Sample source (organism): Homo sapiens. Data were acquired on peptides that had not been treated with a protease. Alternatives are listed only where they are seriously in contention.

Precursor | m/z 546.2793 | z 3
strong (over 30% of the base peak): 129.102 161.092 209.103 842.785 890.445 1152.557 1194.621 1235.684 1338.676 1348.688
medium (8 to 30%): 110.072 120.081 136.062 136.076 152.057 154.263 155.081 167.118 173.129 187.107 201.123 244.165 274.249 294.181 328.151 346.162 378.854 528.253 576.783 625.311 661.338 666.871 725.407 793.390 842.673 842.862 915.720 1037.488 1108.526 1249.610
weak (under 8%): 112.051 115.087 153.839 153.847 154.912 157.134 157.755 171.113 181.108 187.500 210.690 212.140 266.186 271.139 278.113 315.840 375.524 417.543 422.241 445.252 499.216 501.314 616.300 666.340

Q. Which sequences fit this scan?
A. AHHFGKEFTPPVQAA
Probability correct: 0.99

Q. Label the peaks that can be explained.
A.
b10	1152.557
y2	161.092
b2	209.103
b12	1348.688
b11	1249.610
imm(H)	110.072
imm(F)	120.081
b10^2	576.783
b3	346.162
PPV internal	294.181
b9-18	1037.488
b3-18	328.151
b11^2	625.311
b9^2	528.253
y7-17	666.340
b11-18^2	616.300
PPVQ internal	422.241
y3-18	271.139
a2	181.108

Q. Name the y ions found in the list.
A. y2.

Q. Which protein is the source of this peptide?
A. Hemoglobin subunit beta (HBB, P68871), residues 116 to 130.

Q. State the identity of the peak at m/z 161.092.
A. For m/z 161.092, the assignment is y2: the last 2 residues (AA), charge 1+.

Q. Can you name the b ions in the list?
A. b2, b3, b9, b10, b11 and b12.